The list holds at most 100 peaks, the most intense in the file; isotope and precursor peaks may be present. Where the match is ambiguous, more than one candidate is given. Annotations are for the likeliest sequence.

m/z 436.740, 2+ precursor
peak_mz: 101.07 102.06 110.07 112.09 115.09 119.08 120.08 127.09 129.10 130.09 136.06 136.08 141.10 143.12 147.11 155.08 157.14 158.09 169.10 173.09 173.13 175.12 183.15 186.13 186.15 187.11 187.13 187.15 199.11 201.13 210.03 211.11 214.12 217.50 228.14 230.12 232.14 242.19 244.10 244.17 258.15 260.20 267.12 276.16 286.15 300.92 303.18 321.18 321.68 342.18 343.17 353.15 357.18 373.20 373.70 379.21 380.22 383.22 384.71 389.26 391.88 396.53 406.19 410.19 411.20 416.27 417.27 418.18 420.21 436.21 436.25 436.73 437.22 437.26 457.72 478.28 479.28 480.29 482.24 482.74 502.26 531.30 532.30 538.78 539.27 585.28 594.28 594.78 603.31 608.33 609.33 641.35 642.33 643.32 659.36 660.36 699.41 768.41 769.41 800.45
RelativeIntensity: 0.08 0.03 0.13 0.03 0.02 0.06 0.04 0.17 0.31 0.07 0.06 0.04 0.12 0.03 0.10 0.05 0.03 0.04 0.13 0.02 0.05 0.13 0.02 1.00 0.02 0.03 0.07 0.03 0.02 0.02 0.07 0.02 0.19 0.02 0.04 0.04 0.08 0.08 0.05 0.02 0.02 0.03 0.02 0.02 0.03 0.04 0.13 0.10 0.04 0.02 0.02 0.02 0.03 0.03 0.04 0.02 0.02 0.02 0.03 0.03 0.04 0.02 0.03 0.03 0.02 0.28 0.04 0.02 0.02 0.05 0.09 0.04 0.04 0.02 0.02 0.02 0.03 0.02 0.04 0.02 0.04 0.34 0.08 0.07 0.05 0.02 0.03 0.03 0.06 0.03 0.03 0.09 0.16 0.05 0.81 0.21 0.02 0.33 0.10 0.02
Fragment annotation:
175.12	y(1) +R
232.14	y(2) +G
303.18	y(3) +A
416.27	y(4) +I
531.30	y(5) +D
659.36	y(6) +Q
214.12	b(2) +NV
342.18	b(3) +Q
158.09	y(1)-NH3
286.15	y(3)-NH3
641.35	y(6)-H2O
642.33	y(6)-NH3
321.18	y(6)-H2O 2+
186.13	a(2)
228.14	int(VQ)
244.10	int(QD)
343.17	int(VQD)
357.18	int(QDI)
101.07	imm(Q)
112.09	imm(R-NH3)
187.13	a(2) isotope
321.68	y(6)-H2O 2+ isotope
417.27	y(4) isotope
532.30	y(5) isotope
660.36	y(6) isotope
Leading candidate: NVQDIAGR
Assignment confidence: 99%
Calculated monoisotopic mass: 871.4512 Da | Share of listed intensity explained: 53% | Cleavages seen: 6 of 7 | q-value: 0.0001 | Source protein: carbonic anhydrase (KII88_00520, A0AB35FWV9) | Species: Leuconostoc gelidum | Order not shown by the fragments: N1-V2

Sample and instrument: Experimental condition: material: bacterial cells; medium: meat simulation medium; time: exponential growth phase. Digested with trypsin. Note that the data were acquired on Q Exactive HF-X with HCD fragmentation.